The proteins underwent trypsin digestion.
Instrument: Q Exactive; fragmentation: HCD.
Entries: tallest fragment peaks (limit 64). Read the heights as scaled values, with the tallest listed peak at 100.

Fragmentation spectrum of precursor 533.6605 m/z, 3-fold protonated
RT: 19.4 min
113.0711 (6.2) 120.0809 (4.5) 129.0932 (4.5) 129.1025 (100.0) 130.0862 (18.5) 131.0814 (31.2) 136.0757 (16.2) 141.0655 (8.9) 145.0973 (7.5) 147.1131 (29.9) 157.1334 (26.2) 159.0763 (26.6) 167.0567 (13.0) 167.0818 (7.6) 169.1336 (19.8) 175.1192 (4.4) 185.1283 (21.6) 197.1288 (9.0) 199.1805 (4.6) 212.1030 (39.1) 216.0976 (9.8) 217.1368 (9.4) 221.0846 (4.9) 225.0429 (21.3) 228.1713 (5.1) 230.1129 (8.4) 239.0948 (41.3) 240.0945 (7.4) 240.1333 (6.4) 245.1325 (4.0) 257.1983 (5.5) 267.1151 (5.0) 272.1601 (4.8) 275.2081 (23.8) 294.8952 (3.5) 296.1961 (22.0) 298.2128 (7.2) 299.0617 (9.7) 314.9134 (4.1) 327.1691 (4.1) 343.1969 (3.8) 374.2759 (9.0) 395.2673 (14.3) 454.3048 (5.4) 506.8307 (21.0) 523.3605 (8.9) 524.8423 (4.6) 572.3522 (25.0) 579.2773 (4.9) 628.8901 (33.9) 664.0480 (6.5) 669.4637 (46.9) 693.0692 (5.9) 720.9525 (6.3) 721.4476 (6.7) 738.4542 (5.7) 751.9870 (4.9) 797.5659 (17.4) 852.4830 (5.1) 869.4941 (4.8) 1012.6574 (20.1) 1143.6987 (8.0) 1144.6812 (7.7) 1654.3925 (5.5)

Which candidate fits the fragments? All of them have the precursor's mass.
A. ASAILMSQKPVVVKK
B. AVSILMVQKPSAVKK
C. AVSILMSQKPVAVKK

Answer: A

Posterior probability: 99%
Annotation:
129.1025 → y1-H2O+
130.0862 → y1-NH3+
131.0814 → a2+
141.0655 → b2-H2O+
147.1131 → y1+
157.1334 → int AI-CO
159.0763 → b2+
169.1336 → int PV-CO
185.1283 → int AI
197.1288 → int PV
212.1030 → b3-H2O+
216.0976 → int SQ
217.1368 → int LM-CO
228.1713 → int VK
230.1129 → b3+
245.1325 → int LM
257.1983 → y2-H2O+
272.1601 → int SAI
275.2081 → y2+
296.1961 → int PVV
298.2128 → int AIL
343.1969 → b4+
374.2759 → y3+
395.2673 → int PVVV
506.8307 → y9++
523.3605 → int PVVVK
572.3522 → y10++
628.8901 → y11++
669.4637 → y6+
720.9525 → y13++
721.4476 → y13++ M+1
797.5659 → y7+
1012.6574 → y9+
1143.6987 → y10+